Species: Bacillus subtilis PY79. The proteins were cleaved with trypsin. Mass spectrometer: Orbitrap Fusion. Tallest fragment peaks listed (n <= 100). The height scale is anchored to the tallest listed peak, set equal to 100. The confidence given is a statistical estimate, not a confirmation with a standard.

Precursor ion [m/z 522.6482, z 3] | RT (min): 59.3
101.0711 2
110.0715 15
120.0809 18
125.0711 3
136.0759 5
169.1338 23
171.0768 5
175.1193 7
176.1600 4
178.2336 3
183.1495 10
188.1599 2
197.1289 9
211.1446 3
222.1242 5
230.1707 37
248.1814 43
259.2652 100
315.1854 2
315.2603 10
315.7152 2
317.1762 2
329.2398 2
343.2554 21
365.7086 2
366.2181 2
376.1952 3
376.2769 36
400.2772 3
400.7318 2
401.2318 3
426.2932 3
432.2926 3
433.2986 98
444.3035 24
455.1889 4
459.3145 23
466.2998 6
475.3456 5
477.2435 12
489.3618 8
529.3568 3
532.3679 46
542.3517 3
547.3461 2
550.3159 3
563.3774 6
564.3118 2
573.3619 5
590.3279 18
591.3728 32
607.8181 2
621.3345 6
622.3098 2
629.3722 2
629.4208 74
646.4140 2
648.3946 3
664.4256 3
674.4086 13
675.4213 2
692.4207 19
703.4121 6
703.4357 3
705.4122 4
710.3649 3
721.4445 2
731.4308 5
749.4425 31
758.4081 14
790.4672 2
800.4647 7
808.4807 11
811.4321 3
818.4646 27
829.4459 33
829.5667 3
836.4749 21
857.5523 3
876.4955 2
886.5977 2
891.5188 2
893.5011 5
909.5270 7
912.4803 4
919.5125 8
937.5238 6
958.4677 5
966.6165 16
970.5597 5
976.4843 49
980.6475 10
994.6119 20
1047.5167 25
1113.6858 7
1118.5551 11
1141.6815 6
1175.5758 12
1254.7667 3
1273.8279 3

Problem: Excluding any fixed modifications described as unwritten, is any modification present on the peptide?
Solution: Yes. The peptide carries the following: a TMT 6/10/11-plex tag on the N-terminus and a TMT 6/10/11-plex tag on K11.

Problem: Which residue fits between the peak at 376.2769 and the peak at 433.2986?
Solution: Gap 57.0217: glycine (G), residue mass 57.0215.

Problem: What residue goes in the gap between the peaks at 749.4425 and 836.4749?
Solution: With a residue mass of 87.0320, serine (S) matches the gap of 87.0324.

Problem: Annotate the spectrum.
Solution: 376.2769 y1; 433.2986 y2; 532.3679 y3; 629.4208 y4; 343.2554 b1; 444.3035 b2; 591.3728 b3; 692.4207 b4; 749.4425 b5; 836.4749 b6; 937.5238 b7; 426.2932 b2-H2O; 573.3619 b3-H2O; 674.4086 b4-H2O; 731.4308 b5-H2O; 818.4646 b6-H2O; 919.5125 b7-H2O; 315.2603 a1; 563.3774 a3; 664.4256 a4; 721.4445 a5; 808.4807 a6; 909.5270 a7; 169.1338 int(PV-CO); 197.1289 int(PV); 120.0809 Imm-F; 230.1707 cleaved tag

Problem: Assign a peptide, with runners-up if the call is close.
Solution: [+229.1629]-ITFTGSTPVGK[+229.1629] 99%